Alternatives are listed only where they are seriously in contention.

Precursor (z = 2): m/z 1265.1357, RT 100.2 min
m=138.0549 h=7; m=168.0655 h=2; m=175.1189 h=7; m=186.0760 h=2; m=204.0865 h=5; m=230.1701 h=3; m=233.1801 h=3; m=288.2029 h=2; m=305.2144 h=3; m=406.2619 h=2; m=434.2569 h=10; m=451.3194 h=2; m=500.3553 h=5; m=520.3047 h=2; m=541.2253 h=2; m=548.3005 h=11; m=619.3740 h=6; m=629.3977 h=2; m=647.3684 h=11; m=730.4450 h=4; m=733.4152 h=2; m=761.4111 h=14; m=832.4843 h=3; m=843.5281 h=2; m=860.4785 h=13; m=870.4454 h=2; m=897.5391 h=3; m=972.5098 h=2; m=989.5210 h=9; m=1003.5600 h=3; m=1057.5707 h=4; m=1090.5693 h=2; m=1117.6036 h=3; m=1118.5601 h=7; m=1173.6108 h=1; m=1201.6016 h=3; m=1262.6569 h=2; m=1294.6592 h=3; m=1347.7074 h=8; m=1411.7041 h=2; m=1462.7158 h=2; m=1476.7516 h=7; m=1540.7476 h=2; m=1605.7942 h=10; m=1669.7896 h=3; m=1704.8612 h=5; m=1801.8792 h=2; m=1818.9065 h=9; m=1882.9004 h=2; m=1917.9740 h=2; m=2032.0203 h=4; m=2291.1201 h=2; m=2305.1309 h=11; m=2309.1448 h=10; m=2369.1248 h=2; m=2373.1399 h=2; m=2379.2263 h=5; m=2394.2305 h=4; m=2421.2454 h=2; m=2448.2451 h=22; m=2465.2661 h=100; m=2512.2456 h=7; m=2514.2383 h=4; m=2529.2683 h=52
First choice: [+304.2071]-ENVNVEEM[+15.9949]FNC[+57.0215]ITELVLR
P(correct): 0.99
Modified residues: a TMTpro tag on the N-terminus, oxidation on M8 and carbamidomethylation on C11 | Chemical formula: C102[13C]7H178N26[15N]2O36S2 | Theoretical neutral mass: 2528.2576 Da | Mass error: -0.3 ppm | Bonds covered: 15 of 17 | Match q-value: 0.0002 | Protein: Ras-related protein Rab-35 (Rab35, Q5U316) | Taxon: Rattus norvegicus | Order not fixed by the main ion series: M8-F9, L15-V16
Fragment annotation: 2529.2683 (parent), 761.4111 (b4), 860.4785 (b5), 548.3005 (b2), 647.3684 (b3), 1605.7942 (y13-CH4SO), 434.2569 (b1), 989.5210 (b6), 1818.9065 (y15-CH4SO), 1347.7074 (y11-CH4SO), 1476.7516 (y12-CH4SO), 1118.5601 (b7), 175.1189 (y1), 619.3740 (a3), 500.3553 (y4), 1704.8612 (y14-CH4SO), 2032.0203 (y17-CH4SO), 730.4450 (y6), 832.4843 (a5), 305.2144 (whole tag), 1669.7896 (y13), 1003.5600 (y8), 1201.6016 (b8-CH4SO), 1117.6036 (y9), 1540.7476 (y12), 629.3977 (y5), 843.5281 (y7), 1882.9004 (y15), 406.2619 (a1), 1917.9740 (y16-CH4SO), 1090.5693 (a7), 288.2029 (y2), 733.4152 (a4), 520.3047 (a2), 1411.7041 (y11), 1462.7158 (b10-CH4SO)

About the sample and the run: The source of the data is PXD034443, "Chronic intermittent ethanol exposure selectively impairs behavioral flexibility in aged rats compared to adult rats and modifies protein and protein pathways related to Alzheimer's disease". Biological source: Rattus norvegicus. Sample conditions: material: hippocampus; time: aged (70 weeks old at start); tmt mix: ethanol gavage and water gavage rats; fraction: 24. Protease: trypsin. These spectra were measured on Q Exactive HF.